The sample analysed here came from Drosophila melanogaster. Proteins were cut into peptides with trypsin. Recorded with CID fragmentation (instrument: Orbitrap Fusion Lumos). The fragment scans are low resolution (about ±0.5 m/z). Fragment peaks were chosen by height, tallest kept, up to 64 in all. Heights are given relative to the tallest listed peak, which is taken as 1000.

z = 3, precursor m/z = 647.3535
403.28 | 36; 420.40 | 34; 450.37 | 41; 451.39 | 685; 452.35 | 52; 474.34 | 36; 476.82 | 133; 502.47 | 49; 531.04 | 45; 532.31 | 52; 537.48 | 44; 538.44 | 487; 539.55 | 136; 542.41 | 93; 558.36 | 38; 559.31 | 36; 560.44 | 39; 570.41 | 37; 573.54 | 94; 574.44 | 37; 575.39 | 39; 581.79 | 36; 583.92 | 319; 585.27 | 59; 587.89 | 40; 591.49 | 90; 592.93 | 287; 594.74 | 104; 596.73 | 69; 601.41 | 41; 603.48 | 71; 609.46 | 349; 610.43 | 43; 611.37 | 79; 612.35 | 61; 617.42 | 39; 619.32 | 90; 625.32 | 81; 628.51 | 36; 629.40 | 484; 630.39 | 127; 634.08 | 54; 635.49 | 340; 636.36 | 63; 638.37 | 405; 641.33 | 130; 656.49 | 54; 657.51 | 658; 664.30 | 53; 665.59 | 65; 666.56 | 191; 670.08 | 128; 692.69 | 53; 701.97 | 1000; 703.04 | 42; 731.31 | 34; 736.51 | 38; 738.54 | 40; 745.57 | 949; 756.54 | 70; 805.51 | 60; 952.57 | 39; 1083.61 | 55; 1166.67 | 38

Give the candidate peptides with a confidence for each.
(tmtpro)-GTVNEFMTFASK(tmtpro)
Match confidence: 0.99
Close rivals: nothing close

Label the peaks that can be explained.
451.39 (y1), 452.35 (y1 13C), 476.82 (b6 2+), 538.44 (y2), 539.55 (y2 13C), 542.41 (b7 2+), 583.92 (b8-H2O 2+), 591.49 (y3-H2O), 592.93 (b8 2+), 609.46 (y3), 610.43 (y3 13C), 641.33 (p-H2O 3+), 657.51 (b9-H2O 2+), 666.56 (b9 2+), 701.97 (b10 2+), 738.54 (y4-H2O), 745.57 (b11 2+), 756.54 (y4), 805.51 (b5), 952.57 (b6), 1083.61 (b7)

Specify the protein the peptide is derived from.
LD34211p (Ykt6, Q9W3M8), residues 35 to 46; number of other genes with the same peptide: 1.

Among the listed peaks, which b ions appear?
b5, b6, b7, b8, b9, b10 and b11.

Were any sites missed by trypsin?
Zero missed sites.

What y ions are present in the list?
y1, y2, y3 and y4.